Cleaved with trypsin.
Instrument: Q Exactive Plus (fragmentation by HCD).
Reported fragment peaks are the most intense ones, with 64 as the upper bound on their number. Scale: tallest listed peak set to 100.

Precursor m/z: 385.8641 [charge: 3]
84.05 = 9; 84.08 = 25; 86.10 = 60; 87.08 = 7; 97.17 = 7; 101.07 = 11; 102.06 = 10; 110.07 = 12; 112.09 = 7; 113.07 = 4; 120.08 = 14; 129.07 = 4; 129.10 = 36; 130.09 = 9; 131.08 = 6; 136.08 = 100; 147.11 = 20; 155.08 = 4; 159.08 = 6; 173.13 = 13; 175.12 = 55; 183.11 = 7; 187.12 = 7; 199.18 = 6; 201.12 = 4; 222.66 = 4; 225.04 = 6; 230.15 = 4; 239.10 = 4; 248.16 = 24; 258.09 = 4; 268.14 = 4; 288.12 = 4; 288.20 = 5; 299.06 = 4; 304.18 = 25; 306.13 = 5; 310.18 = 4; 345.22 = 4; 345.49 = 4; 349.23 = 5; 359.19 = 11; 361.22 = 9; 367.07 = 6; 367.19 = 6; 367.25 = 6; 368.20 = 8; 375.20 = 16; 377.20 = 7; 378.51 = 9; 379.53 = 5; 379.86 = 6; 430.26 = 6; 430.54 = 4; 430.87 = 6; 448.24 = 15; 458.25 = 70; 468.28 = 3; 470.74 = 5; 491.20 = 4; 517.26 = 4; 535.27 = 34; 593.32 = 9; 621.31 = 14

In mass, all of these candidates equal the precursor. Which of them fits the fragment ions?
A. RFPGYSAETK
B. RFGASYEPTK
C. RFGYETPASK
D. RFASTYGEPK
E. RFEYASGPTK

Select A (RFPGYSAETK). b and y ions matched: 10 for A, 3 for B, 2 for C, 2 for D and 3 for E.

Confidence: almost certain, 99%
Peak identities: immonium E-H2O (84.05); immonium K-NH3 (84.08); immonium E (102.06); immonium R-NH3 (112.09); immonium F (120.08); y1-H2O (129.10); y1-NH3 (130.09); internal SA-CO (131.08); immonium Y (136.08); y1 (147.11); internal PG (155.08); internal SA (159.08); b3^2 (201.12); y2-H2O (230.15); y2 (248.16); y5^2 (268.14); internal SAE (288.12); b2 (304.18); y3-H2O (359.19); y3 (377.20); precursor-H2O^3 (379.86); a4 (430.26); y4 (448.24); b4 (458.25); y5-H2O (517.26); y5 (535.27); a5 (593.32); b5 (621.31)